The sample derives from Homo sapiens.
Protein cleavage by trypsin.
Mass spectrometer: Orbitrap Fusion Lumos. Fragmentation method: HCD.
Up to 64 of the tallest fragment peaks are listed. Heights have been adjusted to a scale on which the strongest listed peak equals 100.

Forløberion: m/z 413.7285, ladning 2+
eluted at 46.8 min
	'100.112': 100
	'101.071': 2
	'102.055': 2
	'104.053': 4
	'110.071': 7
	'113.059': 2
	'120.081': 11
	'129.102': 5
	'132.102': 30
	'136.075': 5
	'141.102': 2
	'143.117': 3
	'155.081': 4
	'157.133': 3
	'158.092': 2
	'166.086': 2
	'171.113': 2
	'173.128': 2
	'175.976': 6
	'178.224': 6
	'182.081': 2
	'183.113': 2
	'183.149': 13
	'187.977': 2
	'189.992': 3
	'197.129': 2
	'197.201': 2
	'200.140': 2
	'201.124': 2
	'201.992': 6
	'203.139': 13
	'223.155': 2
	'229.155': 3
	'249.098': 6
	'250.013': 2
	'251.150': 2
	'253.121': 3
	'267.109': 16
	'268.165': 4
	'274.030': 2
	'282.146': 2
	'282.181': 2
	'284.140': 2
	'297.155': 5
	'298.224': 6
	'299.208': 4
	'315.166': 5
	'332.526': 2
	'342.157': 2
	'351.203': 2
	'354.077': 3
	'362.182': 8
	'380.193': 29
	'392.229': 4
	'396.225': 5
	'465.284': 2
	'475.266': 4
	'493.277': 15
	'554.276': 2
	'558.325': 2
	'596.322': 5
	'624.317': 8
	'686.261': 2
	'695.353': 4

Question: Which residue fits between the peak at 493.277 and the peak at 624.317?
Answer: Spacing 131.040 -> methionine (M), residue mass 131.040.

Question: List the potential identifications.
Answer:
1) EHLLMAL, highly likely

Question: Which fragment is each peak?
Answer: 102.055 -> a1, 104.053 -> imm(M), 110.071 -> imm(H), 132.102 -> y1, 203.139 -> y2, 249.098 -> b2-H2O, 267.109 -> b2, 362.182 -> b3-H2O, 380.193 -> b3, 465.284 -> a4, 475.266 -> b4-H2O, 493.277 -> b4, 596.322 -> a5, 624.317 -> b5, 695.353 -> b6

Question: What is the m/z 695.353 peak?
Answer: Peak at m/z 695.353, assigned b6: the first 6 residues (EHLLMA), charge 1+.

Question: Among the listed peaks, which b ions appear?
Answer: b2, b3, b4, b5 and b6.

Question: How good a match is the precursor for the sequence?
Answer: With a calculated m/z of 413.7282, the error comes to +0.7 ppm.